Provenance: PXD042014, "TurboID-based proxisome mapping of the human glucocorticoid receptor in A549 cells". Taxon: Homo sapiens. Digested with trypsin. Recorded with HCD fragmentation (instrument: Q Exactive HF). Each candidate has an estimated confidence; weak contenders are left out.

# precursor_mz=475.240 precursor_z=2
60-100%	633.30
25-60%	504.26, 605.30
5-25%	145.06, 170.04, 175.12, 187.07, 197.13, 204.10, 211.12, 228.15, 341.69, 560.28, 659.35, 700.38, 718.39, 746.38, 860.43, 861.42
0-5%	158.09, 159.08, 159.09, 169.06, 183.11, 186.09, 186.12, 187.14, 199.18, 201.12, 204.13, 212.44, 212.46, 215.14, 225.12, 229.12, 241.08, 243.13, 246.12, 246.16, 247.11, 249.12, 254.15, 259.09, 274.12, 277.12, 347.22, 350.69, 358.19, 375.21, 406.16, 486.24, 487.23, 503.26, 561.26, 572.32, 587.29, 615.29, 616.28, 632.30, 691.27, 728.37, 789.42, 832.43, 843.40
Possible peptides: {"ARFEELNA": "99%"}
Chemical formula: C41H64N12O14 | Bonds covered: 6 of 7 | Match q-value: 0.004 | Peptide ends: one end was not made by the enzyme | Order not fixed by the main ion series: A1-R2
What each peak is: 186.09 [y2-H2O+], 187.07 [y2-NH3+], 204.10 [y2+], 211.12 [b2-NH3+], 215.14 [internal-EL-CO], 225.12 [internal-EL-H2O], 228.15 [b2+], 241.08 [internal-EE-H2O], 243.13 [internal-EL], 249.12 [internal-FE-CO], 259.09 [internal-EE], 277.12 [internal-FE], 347.22 [a3+], 358.19 [b3-NH3+], 375.21 [b3+], 406.16 [internal-FEE], 486.24 [b4-H2O+], 487.23 [b4-NH3+], 504.26 [b4+], 605.30 [a5+], 615.29 [b5-H2O+], 633.30 [b5+], 718.39 [a6+], 728.37 [b6-H2O+], 746.38 [b6+], 832.43 [a7+], 843.40 [b7-NH3+], 860.43 [b7+], 861.42 [y7-NH3+]